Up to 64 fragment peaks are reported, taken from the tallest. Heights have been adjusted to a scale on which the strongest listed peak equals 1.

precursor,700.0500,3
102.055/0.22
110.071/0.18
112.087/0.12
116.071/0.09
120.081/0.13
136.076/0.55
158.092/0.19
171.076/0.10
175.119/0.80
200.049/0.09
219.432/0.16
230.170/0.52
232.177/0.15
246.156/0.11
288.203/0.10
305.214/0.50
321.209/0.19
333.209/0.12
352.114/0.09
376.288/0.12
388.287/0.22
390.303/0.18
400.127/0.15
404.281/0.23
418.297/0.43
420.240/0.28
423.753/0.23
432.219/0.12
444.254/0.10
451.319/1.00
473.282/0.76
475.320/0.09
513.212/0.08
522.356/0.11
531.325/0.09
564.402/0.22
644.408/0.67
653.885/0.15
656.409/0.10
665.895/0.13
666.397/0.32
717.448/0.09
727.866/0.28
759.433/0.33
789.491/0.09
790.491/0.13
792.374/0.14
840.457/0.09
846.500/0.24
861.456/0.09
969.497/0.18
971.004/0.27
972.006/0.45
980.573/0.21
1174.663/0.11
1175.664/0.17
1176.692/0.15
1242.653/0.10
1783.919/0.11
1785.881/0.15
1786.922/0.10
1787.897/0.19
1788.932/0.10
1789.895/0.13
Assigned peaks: 175.119 y1, 288.203 y2, 531.325 y5, 644.408 y6, 759.433 y7, 653.885 y9++, 420.240 b1, 792.374 b4, 727.866 b7++, 158.092 y1-NH3, 102.055 imm. E, 112.087 imm. R-NH3, 305.214 intact tag
Assignment: (+304.21)-DQEDK(+304.21)DDIATALR (confident, 99%)
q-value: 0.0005

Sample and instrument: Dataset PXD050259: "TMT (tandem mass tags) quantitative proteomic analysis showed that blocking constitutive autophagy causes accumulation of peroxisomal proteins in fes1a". Sampled organism(s): Arabidopsis thaliana. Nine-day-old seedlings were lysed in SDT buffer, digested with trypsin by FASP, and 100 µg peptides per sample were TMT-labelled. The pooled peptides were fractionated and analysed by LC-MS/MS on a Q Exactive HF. Sample details: material: seedlings; medium: MS solid medium. The protein sample was treated with trypsin for digestion. The instrument in this experiment was Q Exactive HF; ions were fragmented by HCD.